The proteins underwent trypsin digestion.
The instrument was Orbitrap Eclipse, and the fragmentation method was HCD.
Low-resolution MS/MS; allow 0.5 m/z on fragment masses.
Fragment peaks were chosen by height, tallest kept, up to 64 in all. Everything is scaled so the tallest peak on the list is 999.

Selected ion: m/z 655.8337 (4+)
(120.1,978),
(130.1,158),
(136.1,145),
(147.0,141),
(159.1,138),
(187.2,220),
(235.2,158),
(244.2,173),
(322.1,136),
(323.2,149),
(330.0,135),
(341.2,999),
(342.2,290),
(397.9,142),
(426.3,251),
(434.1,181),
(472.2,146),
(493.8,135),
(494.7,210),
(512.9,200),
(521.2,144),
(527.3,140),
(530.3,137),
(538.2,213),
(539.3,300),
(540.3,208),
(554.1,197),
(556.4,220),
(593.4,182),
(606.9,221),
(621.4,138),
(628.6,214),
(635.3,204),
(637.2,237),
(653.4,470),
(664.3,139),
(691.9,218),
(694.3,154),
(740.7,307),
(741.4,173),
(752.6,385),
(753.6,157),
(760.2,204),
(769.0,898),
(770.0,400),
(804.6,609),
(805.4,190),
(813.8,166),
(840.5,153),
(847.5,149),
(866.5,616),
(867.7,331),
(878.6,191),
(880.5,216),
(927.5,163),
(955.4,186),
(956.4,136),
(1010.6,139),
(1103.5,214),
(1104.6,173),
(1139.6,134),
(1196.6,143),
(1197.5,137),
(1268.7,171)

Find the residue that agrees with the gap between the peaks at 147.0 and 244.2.
It works out to 97.2, which fits proline (P) (residue mass 97.1).

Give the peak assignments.
| m/z | ion |
|---|---|
| 147.0 | y1 |
| 244.2 | y2 |
| 341.2 | y3 |
| 527.3 | y4 |
| 1103.5 | y8 |
| 691.9 | y11++ |
| 740.7 | y12++ |
| 769.0 | y13++ |
| 804.6 | y14++ |
| 426.3 | b4 |
| 539.3 | b5 |
| 653.4 | b6 |
| 752.6 | b7 |
| 866.5 | b8 |
| 130.1 | y1-NH3 |
| 323.2 | y3-H2O |
| 521.2 | b5-H2O |
| 635.3 | b6-H2O |
| 120.1 | F immonium |
| 136.1 | Y immonium |
| 159.1 | W immonium |
| 753.6 | b7 13C |
| 867.7 | b8 13C |
| 1104.6 | y8 13C |

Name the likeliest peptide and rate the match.
IPSQLNVNFAGPAAHFEHYWPPK
Est. probability: 98%
Could also be: none

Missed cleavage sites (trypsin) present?
Zero missed sites.

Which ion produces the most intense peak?
The ion y3 accounts for m/z 341.2: the last 3 residues (PPK), charge 1+.

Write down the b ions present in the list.
b4, b5, b6, b7 and b8.

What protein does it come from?
Peroxisomal carnitine O-octanoyltransferase (CROT, Q9UKG9), residues 95 to 117.